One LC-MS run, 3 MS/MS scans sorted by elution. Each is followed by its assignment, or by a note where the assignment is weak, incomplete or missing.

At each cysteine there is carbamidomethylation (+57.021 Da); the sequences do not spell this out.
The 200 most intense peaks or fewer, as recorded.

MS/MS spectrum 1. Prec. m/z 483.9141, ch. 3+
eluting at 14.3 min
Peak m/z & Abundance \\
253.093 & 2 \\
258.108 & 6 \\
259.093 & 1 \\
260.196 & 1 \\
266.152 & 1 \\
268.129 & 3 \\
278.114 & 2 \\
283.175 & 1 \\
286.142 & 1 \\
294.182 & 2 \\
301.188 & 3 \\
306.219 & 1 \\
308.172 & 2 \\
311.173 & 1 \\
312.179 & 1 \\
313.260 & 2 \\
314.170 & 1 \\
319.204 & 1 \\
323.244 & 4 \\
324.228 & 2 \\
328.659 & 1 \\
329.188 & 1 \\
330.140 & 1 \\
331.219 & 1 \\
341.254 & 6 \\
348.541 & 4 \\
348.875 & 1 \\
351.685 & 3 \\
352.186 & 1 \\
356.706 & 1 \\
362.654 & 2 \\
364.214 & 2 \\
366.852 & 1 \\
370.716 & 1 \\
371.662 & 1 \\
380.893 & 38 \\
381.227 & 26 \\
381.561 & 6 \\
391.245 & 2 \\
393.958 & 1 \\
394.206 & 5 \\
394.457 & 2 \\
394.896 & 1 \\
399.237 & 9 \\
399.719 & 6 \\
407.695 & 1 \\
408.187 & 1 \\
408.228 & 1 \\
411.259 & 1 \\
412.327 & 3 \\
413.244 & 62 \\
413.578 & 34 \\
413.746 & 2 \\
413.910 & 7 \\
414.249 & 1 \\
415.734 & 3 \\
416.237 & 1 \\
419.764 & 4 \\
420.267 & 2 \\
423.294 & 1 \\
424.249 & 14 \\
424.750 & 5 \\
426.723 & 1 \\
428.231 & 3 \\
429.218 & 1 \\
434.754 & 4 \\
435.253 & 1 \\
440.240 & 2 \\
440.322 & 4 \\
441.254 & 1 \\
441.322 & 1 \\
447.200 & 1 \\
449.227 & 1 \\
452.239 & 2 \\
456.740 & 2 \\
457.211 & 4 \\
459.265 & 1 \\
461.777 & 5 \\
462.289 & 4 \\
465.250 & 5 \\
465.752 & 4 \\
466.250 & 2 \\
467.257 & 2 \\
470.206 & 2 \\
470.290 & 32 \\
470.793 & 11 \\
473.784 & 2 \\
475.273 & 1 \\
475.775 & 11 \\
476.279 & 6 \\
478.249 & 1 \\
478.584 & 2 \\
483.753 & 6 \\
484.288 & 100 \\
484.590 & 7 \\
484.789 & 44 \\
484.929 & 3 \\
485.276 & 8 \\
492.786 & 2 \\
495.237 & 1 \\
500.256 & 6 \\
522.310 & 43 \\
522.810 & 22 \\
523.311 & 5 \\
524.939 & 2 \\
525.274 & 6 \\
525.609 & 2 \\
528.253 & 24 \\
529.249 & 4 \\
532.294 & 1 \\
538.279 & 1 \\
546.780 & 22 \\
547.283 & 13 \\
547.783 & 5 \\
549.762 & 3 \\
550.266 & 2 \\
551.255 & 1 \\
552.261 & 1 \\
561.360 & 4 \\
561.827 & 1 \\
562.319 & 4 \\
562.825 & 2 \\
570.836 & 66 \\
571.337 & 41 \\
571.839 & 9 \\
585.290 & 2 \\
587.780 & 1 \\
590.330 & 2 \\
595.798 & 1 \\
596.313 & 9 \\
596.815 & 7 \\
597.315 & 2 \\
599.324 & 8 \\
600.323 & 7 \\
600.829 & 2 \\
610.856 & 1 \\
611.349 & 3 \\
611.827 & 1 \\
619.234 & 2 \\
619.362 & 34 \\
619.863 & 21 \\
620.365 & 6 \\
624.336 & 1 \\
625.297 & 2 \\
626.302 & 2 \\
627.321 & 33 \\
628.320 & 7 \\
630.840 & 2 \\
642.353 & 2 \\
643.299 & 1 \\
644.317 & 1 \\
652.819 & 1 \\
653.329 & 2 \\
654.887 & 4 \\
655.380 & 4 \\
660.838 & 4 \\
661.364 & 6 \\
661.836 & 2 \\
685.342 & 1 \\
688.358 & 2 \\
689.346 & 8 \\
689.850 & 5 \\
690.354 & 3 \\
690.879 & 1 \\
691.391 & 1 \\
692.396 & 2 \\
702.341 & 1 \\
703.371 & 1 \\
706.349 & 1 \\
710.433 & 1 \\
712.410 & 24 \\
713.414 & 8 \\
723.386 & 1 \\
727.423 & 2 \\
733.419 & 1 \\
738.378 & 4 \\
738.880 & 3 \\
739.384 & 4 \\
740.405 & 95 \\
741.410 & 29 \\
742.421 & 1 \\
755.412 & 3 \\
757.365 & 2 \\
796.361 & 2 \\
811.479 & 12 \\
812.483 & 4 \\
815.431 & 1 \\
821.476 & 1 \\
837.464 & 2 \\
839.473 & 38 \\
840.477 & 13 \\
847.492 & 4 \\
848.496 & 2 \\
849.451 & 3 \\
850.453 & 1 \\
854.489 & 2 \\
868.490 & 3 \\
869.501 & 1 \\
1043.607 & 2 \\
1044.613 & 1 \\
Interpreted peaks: 331.22 [y2+], 266.15 [y4++], 351.69 [y7++], 408.23 [y8++], 465.25 [y9++], 546.78 [y10++], 596.31 [y11++], 660.84 [y12++], 689.35 [y13++], 258.11 [b3+], 314.17 [y6-H2O++], 685.34 [y7-NH3+], 399.72 [y8-NH3++], 456.74 [y9-NH3++], 352.19 [y7++ isotope], 465.75 [y9++ isotope], 466.25 [y9++ 2nd isotope], 547.28 [y10++ isotope], 547.78 [y10++ 2nd isotope], 596.82 [y11++ isotope], 597.32 [y11++ 2nd isotope], 689.85 [y13++ isotope], 690.35 [y13++ 2nd isotope]
Candidates:
- AGEVYNIGGGAERR as its M+1 isotope (good, 90%)
Chemical formula: C60H97N21O21 | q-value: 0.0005

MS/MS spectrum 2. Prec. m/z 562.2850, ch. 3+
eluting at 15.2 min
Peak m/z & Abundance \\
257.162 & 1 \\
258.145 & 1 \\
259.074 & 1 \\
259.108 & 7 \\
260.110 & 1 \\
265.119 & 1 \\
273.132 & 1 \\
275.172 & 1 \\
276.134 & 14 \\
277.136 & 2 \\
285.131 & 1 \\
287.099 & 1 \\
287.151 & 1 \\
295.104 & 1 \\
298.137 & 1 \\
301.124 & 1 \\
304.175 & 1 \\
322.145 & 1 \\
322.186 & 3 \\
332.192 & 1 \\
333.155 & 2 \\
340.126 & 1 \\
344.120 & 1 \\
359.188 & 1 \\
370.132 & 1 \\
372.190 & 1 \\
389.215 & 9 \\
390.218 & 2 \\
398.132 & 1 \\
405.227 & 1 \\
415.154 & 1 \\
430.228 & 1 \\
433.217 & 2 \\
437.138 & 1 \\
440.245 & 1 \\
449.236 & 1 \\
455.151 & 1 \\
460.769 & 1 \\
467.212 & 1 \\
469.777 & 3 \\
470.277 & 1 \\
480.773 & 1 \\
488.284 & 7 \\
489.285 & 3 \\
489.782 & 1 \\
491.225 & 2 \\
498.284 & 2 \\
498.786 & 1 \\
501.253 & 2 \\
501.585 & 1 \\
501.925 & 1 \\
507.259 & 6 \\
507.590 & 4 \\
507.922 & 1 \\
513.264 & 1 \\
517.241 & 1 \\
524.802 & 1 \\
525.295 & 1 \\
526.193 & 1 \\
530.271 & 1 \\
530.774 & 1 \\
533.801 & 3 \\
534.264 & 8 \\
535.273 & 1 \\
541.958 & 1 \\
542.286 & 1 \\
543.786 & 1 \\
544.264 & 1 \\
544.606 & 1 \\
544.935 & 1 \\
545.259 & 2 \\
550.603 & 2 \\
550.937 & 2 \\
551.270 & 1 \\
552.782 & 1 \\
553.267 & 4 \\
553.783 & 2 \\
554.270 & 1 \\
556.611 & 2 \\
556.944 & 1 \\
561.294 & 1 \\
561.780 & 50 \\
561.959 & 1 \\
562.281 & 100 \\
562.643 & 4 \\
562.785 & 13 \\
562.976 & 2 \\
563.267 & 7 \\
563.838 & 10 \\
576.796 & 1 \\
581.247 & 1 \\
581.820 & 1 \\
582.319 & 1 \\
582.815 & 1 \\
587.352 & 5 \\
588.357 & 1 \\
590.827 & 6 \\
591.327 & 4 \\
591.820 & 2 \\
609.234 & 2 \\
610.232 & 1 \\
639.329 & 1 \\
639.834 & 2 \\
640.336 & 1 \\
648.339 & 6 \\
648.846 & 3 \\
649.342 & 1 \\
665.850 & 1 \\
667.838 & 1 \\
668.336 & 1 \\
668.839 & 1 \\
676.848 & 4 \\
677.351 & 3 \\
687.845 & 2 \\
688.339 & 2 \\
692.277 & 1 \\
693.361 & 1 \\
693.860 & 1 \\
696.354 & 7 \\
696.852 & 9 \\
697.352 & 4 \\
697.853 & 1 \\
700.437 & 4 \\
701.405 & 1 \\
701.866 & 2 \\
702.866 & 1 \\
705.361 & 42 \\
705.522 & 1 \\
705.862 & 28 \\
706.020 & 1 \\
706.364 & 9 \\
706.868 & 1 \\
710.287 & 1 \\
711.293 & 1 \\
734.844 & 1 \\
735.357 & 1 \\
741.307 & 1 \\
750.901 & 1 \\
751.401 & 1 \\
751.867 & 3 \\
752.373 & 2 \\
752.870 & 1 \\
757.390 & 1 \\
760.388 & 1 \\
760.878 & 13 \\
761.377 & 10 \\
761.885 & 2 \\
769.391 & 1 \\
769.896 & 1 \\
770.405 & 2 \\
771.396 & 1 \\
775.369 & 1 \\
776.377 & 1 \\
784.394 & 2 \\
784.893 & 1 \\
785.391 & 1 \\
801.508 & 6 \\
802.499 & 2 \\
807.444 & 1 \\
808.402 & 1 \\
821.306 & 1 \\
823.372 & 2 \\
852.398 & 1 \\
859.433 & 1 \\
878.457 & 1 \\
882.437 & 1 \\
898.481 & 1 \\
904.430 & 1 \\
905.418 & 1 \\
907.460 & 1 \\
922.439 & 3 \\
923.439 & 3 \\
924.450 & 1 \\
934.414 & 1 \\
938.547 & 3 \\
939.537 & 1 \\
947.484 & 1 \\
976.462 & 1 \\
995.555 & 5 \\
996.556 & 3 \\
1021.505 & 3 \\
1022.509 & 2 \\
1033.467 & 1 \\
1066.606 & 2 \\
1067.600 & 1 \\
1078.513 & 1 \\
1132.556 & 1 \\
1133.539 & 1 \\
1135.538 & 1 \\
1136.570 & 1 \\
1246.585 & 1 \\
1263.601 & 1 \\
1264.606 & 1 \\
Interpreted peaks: 275.17 [y2+], 332.19 [y3+], 389.22 [y4+], 488.28 [y5+], 587.35 [y6+], 700.44 [y7+], 938.55 [y9+], 469.78 [y9++], 995.56 [y10+], 498.28 [y10++], 1066.61 [y11+], 533.80 [y11++], 590.83 [y12++], 648.34 [y13++], 676.85 [y14++], 705.36 [y15++], 769.39 [y16++], 513.26 [y16+++], 276.13 [b2+], 333.16 [b3+], 257.16 [y2-H2O+], 258.15 [y2-NH3+], 372.19 [y4-NH3+], 460.77 [y9-H2O++], 524.80 [y11-H2O++], 525.30 [y11-NH3++], 581.82 [y12-H2O++], 639.33 [y13-H2O++], 639.83 [y13-NH3++], 667.84 [y14-H2O++], 696.35 [y15-H2O++], 696.85 [y15-NH3++], 760.39 [y16-H2O++], 259.11 [b2-NH3+], 668.34 [b14-H2O++], 556.61 [parent-NH3+++], 287.10 [int(GN[Deamidated]N)], 344.12 [int(GGN[Deamidated]N)], 260.11 [b2-NH3+ isotope], 277.14 [b2+ isotope], 390.22 [y4+ isotope], 470.28 [y9++ isotope], 489.29 [y5+ isotope], 498.79 [y10++ isotope], 556.94 [parent-NH3+++ isotope], 582.32 [y12-H2O++ isotope], 588.36 [y6+ isotope], 591.33 [y12++ isotope], 640.34 [y13-NH3++ isotope], 648.85 [y13++ isotope], 649.34 [y13++ 2nd isotope], 668.84 [b14-H2O++ isotope], 677.35 [y14++ isotope], 697.35 [y15-NH3++ isotope], 697.85 [y15-NH3++ 2nd isotope], 705.86 [y15++ isotope], 706.36 [y15++ 2nd isotope], 706.87 [y15++ 3rd isotope], 769.90 [y16++ isotope], 996.56 [y10+ isotope]
Candidates:
- FQGGN[Deamidated]NAGHTLVVGGQK (good, 90%)
- FQGGNN[Deamidated]AGHTLVVGGQK (speculative, 10%)
Chemical formula: C72H113N23O24 | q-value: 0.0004 | Protein: Adenylosuccinate synthetase (purA, Q1D936) | Organism: Myxococcus xanthus

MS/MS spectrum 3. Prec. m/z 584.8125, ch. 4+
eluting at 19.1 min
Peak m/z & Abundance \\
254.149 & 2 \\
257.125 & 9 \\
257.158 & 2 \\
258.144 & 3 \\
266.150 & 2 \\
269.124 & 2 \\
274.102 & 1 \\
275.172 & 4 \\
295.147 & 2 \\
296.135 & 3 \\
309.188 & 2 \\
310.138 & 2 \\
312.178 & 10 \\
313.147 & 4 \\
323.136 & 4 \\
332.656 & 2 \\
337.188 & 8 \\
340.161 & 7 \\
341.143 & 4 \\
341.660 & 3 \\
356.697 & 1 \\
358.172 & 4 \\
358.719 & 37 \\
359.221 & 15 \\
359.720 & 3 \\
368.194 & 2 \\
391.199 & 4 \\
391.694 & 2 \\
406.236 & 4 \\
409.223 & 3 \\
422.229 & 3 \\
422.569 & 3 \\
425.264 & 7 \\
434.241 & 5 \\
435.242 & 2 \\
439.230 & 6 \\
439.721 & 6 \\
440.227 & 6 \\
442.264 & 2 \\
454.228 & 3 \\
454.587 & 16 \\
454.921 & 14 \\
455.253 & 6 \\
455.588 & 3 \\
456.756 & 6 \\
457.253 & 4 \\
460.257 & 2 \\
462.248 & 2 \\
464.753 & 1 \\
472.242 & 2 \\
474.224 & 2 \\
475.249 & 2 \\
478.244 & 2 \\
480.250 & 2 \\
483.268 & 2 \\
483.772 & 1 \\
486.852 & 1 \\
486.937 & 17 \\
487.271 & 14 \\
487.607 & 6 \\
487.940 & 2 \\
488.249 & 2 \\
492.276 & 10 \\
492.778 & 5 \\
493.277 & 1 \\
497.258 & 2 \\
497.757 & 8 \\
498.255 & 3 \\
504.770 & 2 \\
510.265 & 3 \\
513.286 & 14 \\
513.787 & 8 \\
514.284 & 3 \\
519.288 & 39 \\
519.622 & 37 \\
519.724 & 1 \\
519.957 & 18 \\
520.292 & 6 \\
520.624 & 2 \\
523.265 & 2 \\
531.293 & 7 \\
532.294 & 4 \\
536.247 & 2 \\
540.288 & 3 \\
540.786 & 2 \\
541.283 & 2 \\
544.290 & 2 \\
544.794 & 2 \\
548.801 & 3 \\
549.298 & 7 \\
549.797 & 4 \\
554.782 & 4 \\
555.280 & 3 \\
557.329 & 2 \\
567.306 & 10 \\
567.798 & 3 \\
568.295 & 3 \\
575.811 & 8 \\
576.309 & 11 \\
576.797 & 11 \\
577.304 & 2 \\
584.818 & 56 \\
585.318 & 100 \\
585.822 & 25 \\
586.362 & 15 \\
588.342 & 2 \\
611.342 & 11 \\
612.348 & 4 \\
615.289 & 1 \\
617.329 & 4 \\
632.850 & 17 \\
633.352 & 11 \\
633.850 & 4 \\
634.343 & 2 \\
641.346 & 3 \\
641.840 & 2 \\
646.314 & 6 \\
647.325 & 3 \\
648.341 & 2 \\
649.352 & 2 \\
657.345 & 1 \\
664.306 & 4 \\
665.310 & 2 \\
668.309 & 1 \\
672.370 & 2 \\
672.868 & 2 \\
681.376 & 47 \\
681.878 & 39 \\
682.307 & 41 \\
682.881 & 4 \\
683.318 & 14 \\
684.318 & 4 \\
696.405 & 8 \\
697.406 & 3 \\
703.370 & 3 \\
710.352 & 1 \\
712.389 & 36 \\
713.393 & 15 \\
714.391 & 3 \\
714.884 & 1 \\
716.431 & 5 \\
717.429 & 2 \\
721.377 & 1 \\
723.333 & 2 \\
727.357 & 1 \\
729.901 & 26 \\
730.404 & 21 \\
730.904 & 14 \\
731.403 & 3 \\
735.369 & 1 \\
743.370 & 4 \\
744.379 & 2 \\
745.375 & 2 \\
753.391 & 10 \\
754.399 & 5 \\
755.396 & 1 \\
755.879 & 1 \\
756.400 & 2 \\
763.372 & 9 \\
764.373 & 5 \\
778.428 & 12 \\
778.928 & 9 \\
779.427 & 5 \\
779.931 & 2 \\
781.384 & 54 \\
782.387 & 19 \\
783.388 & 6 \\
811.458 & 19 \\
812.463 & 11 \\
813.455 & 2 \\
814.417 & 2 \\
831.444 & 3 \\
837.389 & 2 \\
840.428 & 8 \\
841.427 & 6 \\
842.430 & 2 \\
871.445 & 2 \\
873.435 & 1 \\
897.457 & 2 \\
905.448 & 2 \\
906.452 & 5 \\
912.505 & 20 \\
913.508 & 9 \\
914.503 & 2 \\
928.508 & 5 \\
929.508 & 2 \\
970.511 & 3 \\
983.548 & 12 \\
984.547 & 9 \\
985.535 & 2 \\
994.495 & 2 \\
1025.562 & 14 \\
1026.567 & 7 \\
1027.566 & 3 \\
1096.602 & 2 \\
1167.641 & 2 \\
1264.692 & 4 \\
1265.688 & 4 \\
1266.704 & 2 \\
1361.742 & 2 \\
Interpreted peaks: 275.17 [y2+], 475.25 [y4+], 309.19 [y5++], 716.43 [y6+], 358.72 [y6++], 928.51 [y8+], 464.75 [y8++], 1025.56 [y9+], 513.29 [y9++], 1096.60 [y10+], 548.80 [y10++], 1167.64 [y11+], 1264.69 [y12+], 632.85 [y12++], 422.23 [y12+++], 1361.74 [y13+], 681.38 [y13++], 454.59 [y13+++], 729.90 [y14++], 486.94 [y14+++], 778.43 [y15++], 519.29 [y15+++], 296.14 [b3+], 409.22 [b4+], 510.27 [b5+], 682.31 [b7+], 341.66 [b7++], 781.38 [b8+], 391.20 [b8++], 439.72 [b9++], 488.25 [b10++], 753.39 [b16++], 258.14 [y2-NH3+], 813.46 [y7-H2O+], 504.77 [y9-NH3++], 540.29 [y10-NH3++], 575.81 [y11-NH3++], 672.37 [y13-H2O++], 672.87 [y13-NH3++], 664.31 [b7-H2O+], 332.66 [b7-H2O++], 763.37 [b8-H2O+], 266.15 [int(PPA)], 274.10 [int(TGD)], 310.14 [int(PPD)], 337.19 [int(PPAA)], 434.24 [int(PPPAA)], 442.26 [int(VK[Methyl]AE)], 460.26 [int(PPPPA)], 531.29 [int(PPPPAA)], 359.22 [y6++ isotope], 359.72 [y6++ 2nd isotope], 435.24 [int(PPPAA) isotope], 440.23 [b9++ isotope], 454.92 [y13+++ isotope], 455.25 [y13+++ 2nd isotope], 455.59 [y13+++ 3rd isotope], 487.27 [y14+++ isotope], 487.61 [y14+++ 2nd isotope], 487.94 [y14+++ 3rd isotope], 513.79 [y9++ isotope], 514.28 [y9++ 2nd isotope], 519.62 [y15+++ isotope], 519.96 [y15+++ 2nd isotope], 520.29 [y15+++ 3rd isotope], 532.29 [int(PPPPAA) isotope], 540.79 [y10-NH3++ isotope], 576.31 [y11-NH3++ isotope], 633.35 [y12++ isotope], 633.85 [y12++ 2nd isotope], 665.31 [b7-H2O+ isotope], 681.88 [y13++ isotope], 717.43 [y6+ isotope], 730.40 [y14++ isotope], 730.90 [y14++ 2nd isotope], 731.40 [y14++ 3rd isotope], 764.37 [b8-H2O+ isotope], 778.93 [y15++ isotope], 779.43 [y15++ 2nd isotope], 779.93 [y15++ 3rd isotope], 782.39 [b8+ isotope], 783.39 [b8+ 2nd isotope], 929.51 [y8+ isotope], 1026.57 [y9+ isotope], 1027.57 [y9+ 2nd isotope], 1265.69 [y12+ isotope]
Candidates:
- HASLTGDVPPPPAAPPDVK[Methyl]AEQK (fair, 75%)
- HASLTGDVPPPPAAPPDVKAE[Methyl]QK (speculative, 10%)
- something unlisted (speculative, 15%)
Protein: Uncharacterized protein (MXAN_2454, Q1D9J9) | Organism: Myxococcus xanthus

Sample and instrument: Organism of origin: Myxococcus xanthus DK 1622. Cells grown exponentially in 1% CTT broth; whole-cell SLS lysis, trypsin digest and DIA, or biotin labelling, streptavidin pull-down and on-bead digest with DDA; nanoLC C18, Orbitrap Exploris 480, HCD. Experimental condition: strain: DK1622 background; material: cells. Digestion: trypsin. Data were collected with HCD fragmentation on Orbitrap Exploris 480.